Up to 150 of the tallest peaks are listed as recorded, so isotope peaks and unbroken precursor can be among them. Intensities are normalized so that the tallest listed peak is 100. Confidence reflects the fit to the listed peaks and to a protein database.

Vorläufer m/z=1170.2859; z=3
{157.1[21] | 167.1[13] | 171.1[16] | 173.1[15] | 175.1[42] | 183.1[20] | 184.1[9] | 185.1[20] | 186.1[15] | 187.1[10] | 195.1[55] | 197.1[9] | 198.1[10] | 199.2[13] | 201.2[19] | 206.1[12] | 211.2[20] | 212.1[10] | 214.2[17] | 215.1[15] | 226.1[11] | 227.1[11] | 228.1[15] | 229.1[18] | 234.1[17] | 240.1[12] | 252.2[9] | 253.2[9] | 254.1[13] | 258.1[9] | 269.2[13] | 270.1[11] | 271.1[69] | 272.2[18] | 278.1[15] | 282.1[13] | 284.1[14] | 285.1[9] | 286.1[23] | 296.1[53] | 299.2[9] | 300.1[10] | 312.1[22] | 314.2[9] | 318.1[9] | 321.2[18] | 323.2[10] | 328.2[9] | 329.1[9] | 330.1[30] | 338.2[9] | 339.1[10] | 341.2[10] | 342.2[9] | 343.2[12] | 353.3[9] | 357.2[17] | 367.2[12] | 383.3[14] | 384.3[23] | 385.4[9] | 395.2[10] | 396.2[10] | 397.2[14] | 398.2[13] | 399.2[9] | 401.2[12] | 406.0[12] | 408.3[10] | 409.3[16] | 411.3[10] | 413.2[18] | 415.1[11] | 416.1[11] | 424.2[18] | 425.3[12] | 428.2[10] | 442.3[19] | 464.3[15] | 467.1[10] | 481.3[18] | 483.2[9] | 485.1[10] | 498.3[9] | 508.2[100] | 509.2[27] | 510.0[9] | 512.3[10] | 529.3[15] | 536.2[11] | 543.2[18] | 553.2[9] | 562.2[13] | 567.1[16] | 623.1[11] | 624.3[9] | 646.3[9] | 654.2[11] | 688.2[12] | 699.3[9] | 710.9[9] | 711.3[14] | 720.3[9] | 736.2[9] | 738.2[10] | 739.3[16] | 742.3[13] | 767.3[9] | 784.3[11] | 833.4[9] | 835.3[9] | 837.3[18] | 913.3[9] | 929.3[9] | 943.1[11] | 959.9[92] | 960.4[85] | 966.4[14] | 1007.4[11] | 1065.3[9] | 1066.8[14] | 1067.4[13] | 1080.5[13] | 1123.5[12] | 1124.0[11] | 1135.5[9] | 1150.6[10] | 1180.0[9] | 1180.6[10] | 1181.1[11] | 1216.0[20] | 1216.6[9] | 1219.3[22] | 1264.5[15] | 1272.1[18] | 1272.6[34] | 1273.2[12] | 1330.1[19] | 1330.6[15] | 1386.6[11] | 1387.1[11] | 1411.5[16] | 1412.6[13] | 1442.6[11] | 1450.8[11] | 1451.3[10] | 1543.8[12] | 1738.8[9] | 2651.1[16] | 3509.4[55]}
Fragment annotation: 175.1 is y1 +R | 338.2 is y2 +Y | 409.3 is y3 +A | 508.2 is y4 +V | 312.1 is y5^2+ +D | 837.3 is y7 +TI | 1007.4 is y9 +GI | 1135.5 is y10 +Q | 1264.5 is y11 +E | 710.9 is y12^2+ +R | 959.9 is y17^2+ | 1067.4 is y19^2+ +VD | 1180.6 is y21^2+ +LL | 1216.0 is y22^2+ +A | 1272.6 is y23^2+ +L | 1330.1 is y24^2+ +D | 1386.6 is y25^2+ +L | 1543.8 is y28^2+ +GEK | 195.1 is b2 +HG | 296.1 is b3 +T | 424.2 is b4 +Q | 481.3 is b5 +G | 966.4 is b9 | 1150.6 is b11 +LA | 654.2 is b19^3+ | 157.1 is y1-H2O | 278.1 is b3-H2O | 464.3 is b5-NH3 | 720.3 is b7-H2O | 833.4 is b8-H2O | 167.1 is a2 | 396.2 is a4 | 738.2 is b7 or b14^2+ | 1123.5 is y20^2+ or b21^2+ | 509.2 is y4 isotope
Shortlist:
* HGTQGEKLDLALLVDGLQAEREQGITIDVAYR - 98%
Calculated monoisotopic mass: 3507.8322 Da; Share of listed intensity explained: 33%; Protein: Sulfate adenylyltransferase subunit 1 (cysN, Q8X7X7); Position in protein: 69-100; Precursor neutral mass: 3507.836 Da; Order not shown by the fragments: H1-G2, E6-K7, V14-D15, G16-A19, G24-I25, T26-I27

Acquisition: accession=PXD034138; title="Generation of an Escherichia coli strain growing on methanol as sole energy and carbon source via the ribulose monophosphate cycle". The origin of the sample is Escherichia coli. Experimental condition: material: cells. Digestion was done with trypsin. The mass spectrometer was Orbitrap Fusion Lumos. MS2 resolution: low (0.5 m/z tolerance).